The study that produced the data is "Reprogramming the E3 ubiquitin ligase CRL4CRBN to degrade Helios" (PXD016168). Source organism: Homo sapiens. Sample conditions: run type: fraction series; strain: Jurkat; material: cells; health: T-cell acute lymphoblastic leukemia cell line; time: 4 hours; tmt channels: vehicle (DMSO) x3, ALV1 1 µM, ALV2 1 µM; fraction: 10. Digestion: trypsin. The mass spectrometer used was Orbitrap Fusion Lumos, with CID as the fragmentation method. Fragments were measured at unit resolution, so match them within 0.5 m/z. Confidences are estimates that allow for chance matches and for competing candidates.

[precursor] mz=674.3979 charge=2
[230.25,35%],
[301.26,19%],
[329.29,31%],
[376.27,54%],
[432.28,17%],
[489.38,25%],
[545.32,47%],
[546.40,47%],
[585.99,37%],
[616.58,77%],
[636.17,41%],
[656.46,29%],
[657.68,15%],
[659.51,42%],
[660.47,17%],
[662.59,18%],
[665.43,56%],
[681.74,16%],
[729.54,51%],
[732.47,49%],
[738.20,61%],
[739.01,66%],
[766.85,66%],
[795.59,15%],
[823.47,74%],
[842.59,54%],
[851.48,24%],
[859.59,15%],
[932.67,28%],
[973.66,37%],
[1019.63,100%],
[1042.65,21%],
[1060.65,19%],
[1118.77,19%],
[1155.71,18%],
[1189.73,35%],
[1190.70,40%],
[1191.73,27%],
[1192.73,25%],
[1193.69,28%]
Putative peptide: [+229.1629]-VSAELLMSIR
Assignment confidence: confident
Other candidates: none found
Chemical formula: C56[13C]4H107N14[15N]O17S
Cleavages seen: 7 of 9
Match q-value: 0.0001
Protein match: PAX-interacting protein 1 (PAXIP1, Q6ZW49)
Position in protein: 820-829
Order taken from the database: A3-E4, I9-R10
Assigned peaks:
m/z 301.26: a1 or y5-H2O^2
m/z 329.29: b1
m/z 489.38: y4-NH3
m/z 616.58: b4
m/z 665.43: parent-H2O^2
m/z 729.54: b5
m/z 732.47: y6
m/z 842.59: b6
m/z 932.67: y8
m/z 973.66: b7
m/z 1019.63: y9
m/z 1042.65: b8-H2O
m/z 1060.65: b8
m/z 1155.71: b9-H2O